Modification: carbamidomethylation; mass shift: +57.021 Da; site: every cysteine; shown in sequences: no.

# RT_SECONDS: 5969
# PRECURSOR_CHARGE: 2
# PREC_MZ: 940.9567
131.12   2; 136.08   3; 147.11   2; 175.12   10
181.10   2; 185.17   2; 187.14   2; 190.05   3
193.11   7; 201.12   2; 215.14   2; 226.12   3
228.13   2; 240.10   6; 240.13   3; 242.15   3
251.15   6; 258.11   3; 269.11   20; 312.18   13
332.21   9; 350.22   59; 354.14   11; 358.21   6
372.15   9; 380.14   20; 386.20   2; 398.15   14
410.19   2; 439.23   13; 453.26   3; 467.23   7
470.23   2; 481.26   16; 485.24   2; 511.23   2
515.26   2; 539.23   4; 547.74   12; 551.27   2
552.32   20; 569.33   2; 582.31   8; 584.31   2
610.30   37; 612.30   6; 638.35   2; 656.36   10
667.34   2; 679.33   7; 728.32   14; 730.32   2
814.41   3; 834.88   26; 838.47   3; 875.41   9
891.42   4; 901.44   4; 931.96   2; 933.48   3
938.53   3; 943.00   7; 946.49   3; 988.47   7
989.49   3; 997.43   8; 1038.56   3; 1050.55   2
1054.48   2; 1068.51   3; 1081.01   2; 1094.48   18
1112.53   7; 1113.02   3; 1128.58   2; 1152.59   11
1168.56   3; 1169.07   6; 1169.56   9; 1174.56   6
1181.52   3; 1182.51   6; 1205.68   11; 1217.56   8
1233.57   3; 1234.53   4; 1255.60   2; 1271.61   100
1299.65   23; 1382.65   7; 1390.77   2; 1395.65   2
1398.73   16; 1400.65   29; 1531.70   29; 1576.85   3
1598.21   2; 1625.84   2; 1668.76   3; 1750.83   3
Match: VLHMEPWSSFDIYTR (99%)
PTMs: none; Theoretical neutral mass: 1879.8927 Da; Bond coverage: 13 of 14; Protein match: Dimethyladenosine transferase 2, mitochondrial (TFB2M, Q9H5Q4); Species: Homo sapiens; Neutral mass: 1879.899 Da; Residues the ladder does not order: Y13-T14
Peak labels:
1271.61: y10
350.22: b3
610.30: b5
1400.65: y11
1531.70: y12
834.88: y13 2+
552.32: y4
269.11: int HM
380.14: int HME-H2O
481.26: b4
398.15: int HME
439.23: y3
175.12: y1
332.21: b3-H2O
875.41: b7-H2O
582.31: a5
1382.65: y11-H2O
988.47: y8
1174.56: y9
251.15: int LH
891.42: y14 2+
901.44: y7
136.08: immonium Y
814.41: y6
1668.76: y13
453.26: a4
511.23: int LHME
667.34: y5
185.17: a2
931.96: parent-H2O 2+

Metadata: Origin (species): Homo sapiens. Sample conditions: treatment: SP1 motif DNA; method: label-free. Digestion: trypsin. Fragmentation was carried out by HCD.